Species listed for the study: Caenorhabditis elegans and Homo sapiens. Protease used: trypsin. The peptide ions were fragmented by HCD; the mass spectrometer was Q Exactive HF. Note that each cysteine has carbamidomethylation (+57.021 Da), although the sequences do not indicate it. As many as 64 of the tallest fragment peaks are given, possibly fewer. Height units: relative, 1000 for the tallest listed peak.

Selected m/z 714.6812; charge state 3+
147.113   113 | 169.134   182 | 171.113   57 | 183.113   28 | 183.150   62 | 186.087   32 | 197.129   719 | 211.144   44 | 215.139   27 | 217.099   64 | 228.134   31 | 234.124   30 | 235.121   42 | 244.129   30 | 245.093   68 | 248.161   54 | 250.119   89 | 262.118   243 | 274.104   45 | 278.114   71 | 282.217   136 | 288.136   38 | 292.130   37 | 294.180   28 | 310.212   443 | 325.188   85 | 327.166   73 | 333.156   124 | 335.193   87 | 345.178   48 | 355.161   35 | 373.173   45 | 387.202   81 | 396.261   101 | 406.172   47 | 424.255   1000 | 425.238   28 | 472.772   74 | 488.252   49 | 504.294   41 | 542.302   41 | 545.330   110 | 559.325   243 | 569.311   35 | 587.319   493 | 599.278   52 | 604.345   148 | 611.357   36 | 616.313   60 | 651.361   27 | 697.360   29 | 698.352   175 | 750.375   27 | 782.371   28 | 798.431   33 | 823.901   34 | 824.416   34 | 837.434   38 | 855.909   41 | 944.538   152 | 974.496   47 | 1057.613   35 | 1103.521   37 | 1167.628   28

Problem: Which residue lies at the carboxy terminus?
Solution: It is lysine (K).

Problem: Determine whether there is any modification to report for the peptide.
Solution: Yes, report oxidation on M7.

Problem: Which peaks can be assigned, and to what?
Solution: 147.113 -> y1 +K, 248.161 -> y2 +T, 335.193 -> y3 +S, 545.330 -> y5 +PI, 837.434 -> y7 +YE, 974.496 -> y8 +H, 782.371 -> y13^2, 855.909 -> y14^2 +F, 262.118 -> b2 +FN, 333.156 -> b3 +A, 750.375 -> y13-64^2, 245.093 -> b2-17, 234.124 -> a2

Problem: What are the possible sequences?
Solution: FNAVFAM[+15.9949]ELEHYEPISTK
Match probability: 99%
Not ruled out: none in contention

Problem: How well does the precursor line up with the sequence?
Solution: The expected m/z is 714.6786, making the error +3.7 ppm.

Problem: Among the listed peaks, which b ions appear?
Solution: b2 and b3.